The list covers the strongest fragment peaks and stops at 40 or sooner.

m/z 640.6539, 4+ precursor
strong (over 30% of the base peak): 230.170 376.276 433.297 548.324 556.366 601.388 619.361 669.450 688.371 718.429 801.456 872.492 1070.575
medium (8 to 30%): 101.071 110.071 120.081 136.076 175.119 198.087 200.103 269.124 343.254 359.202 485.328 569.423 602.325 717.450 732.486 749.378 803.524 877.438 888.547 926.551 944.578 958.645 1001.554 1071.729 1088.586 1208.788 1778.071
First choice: [TMT6plex]-LAAAILGGVDQIHIK[TMT6plex]PGAK[TMT6plex] 98%
Formula: C109[13C]12H206N27[15N]3O29; Precursor error: -0.6 ppm; Explained intensity: 27%; Cleavages seen: 10 of 18; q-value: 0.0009; Source protein: rRNA 2'-O-methyltransferase fibrillarin (FBL, P22087); Protein positions: 144-162; Neutral mass: 2558.586 Da; Residues whose order the peaks leave open: G7-I12, P16-A18
Fragment ions: 230.170 intact tag, 556.366 b4, 376.276 y1, 601.388 y4, 669.450 b5, 1208.788 y7, 958.645 y5, 110.071 immonium H, 101.071 immonium Q, 1071.729 y6, 343.254 b1, 485.328 b3, 1778.071 y13

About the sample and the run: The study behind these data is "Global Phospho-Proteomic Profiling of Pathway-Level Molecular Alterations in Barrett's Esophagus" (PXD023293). Material from Homo sapiens was analysed. Sample conditions: material: esophageal biopsy; multiplexed: Barrett's esophagus, paired adjacent normal and non-Barrett's control biopsies. Cleaved with trypsin. Measured on Q Exactive HF-X. Fragment m/z values are singly charged equivalents where a charge could be assigned, and as recorded otherwise.